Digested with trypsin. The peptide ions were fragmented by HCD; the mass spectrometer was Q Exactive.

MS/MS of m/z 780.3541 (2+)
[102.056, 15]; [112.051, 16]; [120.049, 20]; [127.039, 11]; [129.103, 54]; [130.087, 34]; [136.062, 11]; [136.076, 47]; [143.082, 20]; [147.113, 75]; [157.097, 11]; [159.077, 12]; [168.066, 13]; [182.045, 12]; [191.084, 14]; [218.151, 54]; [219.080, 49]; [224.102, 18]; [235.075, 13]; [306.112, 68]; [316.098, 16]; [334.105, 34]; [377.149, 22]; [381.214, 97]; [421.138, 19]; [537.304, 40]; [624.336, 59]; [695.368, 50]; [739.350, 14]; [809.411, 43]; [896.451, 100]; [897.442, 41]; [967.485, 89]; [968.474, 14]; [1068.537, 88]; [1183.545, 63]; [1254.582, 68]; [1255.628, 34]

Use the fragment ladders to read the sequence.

For precursor m/z 780.3541 and charge 2+: neutral mass 1558.694 Da.

For the y series, read from the C-terminus and start from water plus a proton (19.018):
y1 147.113: +128.095 = K
y2 218.151: +71.038 = A
y3 381.214: +163.063 = Y
y ion 537.304: +156.090 = perhaps R, or G + V (order unknown)
y ion 624.336: +87.032 = S
y ion 695.368: +71.032 = A
y ion 809.411: +114.043 = N
y ion 896.451: +87.040 = S
y ion 967.485: +71.034 = A
y ion 1068.537: +101.052 = T
y ion 1183.545: +115.008 = D
y ion 1254.582: +71.037 = A
What remains between the final y ion and the whole peptide (MH+)? 305.12 = an open gap

Reading the b ions from the N-terminus, with a proton (1.007) as the start:
b2 159.077: +158.070 = perhaps A + S, or G + T (order unknown)
b3 306.112: +147.035 = M(+15.99)
b4 377.149: +71.037 = A

Result: [158.070]M(ox)ADTASNAS[156.090]YAK, incomplete where a mass is shown.

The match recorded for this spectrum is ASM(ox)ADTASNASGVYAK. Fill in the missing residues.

AS weighs 158.069, for the gap of 158.070.
GV weighs 156.090, for the gap of 156.090.
Total: 1558.693 Da calculated, 1558.694 Da from the precursor.

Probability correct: 99%
Fragment ions:
mz,ion
129.103,y1-H2O
130.087,y1-NH3
136.076,imm Y
147.113,y1
157.097,int. GV
159.077,b2
191.084,int. M(ox)A-CO
218.151,y2
219.080,int. M(ox)A
235.075,int. SM(ox)
306.112,b3
334.105,int. M(ox)AD
377.149,b4
381.214,y3
421.138,int. SM(ox)AD
537.304,y5
624.336,y6
695.368,y7
809.411,y8
896.451,y9
967.485,y10
1068.537,y11
1183.545,y12
1254.582,y13